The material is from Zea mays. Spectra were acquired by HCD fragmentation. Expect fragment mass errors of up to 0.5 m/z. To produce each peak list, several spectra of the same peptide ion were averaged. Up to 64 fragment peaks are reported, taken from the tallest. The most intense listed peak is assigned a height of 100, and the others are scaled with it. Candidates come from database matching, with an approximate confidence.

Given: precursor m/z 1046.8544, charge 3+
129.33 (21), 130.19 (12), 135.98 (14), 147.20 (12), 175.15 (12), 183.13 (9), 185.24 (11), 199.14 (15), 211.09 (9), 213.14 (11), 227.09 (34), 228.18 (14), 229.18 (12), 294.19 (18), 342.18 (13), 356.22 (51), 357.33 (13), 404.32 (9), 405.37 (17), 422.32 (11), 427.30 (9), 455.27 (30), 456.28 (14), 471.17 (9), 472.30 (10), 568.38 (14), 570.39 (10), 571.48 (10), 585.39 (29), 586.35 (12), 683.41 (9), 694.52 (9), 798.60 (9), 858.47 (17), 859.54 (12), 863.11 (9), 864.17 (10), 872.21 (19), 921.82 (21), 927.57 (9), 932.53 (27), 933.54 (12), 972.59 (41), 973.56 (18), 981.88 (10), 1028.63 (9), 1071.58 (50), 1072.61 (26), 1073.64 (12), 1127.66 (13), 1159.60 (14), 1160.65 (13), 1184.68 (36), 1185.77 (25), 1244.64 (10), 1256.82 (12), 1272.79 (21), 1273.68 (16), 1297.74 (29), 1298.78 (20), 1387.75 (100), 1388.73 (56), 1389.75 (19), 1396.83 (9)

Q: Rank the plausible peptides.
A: MESIRAEDLNLDPEEVLIVNC(+57.02)LYQFK, 99%

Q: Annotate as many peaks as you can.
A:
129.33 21 ?
130.19 12 ?
135.98 14 ?
147.20 12 y1
175.15 12 ?
183.13 9 ?
185.24 11 ?
199.14 15 ?
211.09 9 ?
213.14 11 ?
227.09 34 ?
228.18 14 ?
229.18 12 ?
294.19 18 y2
342.18 13 ?
356.22 51 ?
357.33 13 ?
404.32 9 y3-H2O
405.37 17 ?
422.32 11 y3
427.30 9 ?
455.27 30 ?
456.28 14 ?
471.17 9 ?
472.30 10 ?
568.38 14 y4-NH3
570.39 10 ?
571.48 10 ?
585.39 29 y4
586.35 12 y4 iso1
683.41 9 ?
694.52 9 b12(2+)
798.60 9 b14-H2O(2+)
858.47 17 y6
859.54 12 y6 iso1
863.11 9 b15-H2O(2+)
864.17 10 ?
872.21 19 b15(2+)
921.82 21 b16(2+)
927.57 9 ?
932.53 27 b8
933.54 12 b8 iso1
972.59 41 y7
973.56 18 y7 iso1
981.88 10 ?
1028.63 9 b9-NH3
1071.58 50 y8
1072.61 26 y8 iso1
1073.64 12 ?
1127.66 13 ?
1159.60 14 b10
1160.65 13 ?
1184.68 36 y9
1185.77 25 y9 iso1
1244.64 10 ?
1256.82 12 ?
1272.79 21 b11
1273.68 16 b11 iso1
1297.74 29 y10
1298.78 20 y10 iso1
1387.75 100 b12
1388.73 56 b12 iso1
1389.75 19 ?
1396.83 9 y11

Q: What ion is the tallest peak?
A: m/z 1387.75 corresponds to b12, i.e. the first 12 residues (MESIRAEDLNLD), charge 1+.

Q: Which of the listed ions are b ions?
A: b8, b10, b11, b12, b15 and b16.

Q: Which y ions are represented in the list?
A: y1, y2, y3, y4, y6, y7, y8, y9, y10 and y11.

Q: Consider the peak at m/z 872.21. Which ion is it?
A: The peak at m/z 872.21 is assigned to b15(2+), which represents the first 15 residues (MESIRAEDLNLDPEE), charge 2+.